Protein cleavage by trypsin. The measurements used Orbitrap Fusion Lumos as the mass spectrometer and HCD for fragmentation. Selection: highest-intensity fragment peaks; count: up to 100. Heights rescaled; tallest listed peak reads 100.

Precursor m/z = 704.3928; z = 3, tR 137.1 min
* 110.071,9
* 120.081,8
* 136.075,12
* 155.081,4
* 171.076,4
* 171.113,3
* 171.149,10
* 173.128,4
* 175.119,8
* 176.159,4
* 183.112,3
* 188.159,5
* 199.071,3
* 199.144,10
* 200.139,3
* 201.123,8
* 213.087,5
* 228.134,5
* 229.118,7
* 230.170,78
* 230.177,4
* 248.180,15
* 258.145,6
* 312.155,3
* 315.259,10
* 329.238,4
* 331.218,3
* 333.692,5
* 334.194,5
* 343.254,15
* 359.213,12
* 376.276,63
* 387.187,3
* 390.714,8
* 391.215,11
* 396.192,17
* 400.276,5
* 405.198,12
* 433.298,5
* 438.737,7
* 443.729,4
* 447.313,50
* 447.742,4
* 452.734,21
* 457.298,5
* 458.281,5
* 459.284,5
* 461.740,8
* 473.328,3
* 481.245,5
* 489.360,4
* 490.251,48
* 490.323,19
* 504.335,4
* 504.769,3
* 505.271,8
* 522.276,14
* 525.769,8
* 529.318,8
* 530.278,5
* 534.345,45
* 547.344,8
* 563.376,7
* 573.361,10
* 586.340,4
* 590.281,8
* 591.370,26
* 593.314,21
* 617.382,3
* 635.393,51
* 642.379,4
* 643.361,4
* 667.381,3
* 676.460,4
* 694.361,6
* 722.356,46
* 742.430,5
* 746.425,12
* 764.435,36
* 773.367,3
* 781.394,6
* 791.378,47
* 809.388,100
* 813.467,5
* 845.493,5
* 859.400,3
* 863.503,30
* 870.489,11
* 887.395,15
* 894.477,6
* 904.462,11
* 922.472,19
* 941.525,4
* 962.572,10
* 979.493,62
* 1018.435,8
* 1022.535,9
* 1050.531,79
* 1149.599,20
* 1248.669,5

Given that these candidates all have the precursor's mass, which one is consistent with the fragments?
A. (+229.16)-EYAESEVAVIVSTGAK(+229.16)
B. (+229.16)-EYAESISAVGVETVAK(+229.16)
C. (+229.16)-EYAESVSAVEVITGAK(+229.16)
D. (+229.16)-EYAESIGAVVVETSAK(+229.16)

D. Per candidate, the matched b and y ions number 8 for A, 8 for B, 8 for C and 17 for D.

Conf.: near certain
Assignments: 809.388 is b5, 1050.531 is b8, 230.170 is intact tag, 376.276 is y1, 979.493 is b7, 635.393 is y4, 447.313 is y2, 791.378 is b5-18, 722.356 is b4, 534.345 is y3, 764.435 is y5, 863.503 is y6, 593.314 is b3, 1149.599 is b9, 922.472 is b6, 522.276 is b2, 359.213 is b1, 746.425 is y5-18, 136.075 is imm. Y, 904.462 is b6-18, 962.572 is y7, 171.149 is int VV-28, 199.144 is int VV, 1022.535 is a8, 201.123 is int SI, 229.118 is int VE, 894.477 is a6, 781.394 is a5, 258.145 is int SIG, 694.361 is a4, 228.134 is int GAV, 845.493 is y6-18, 1248.669 is b10, 173.128 is int SI-28, 171.113 is int IG, 331.218 is a1, 387.187 is int ESIG, 617.382 is y4-18, 183.112 is int SI-18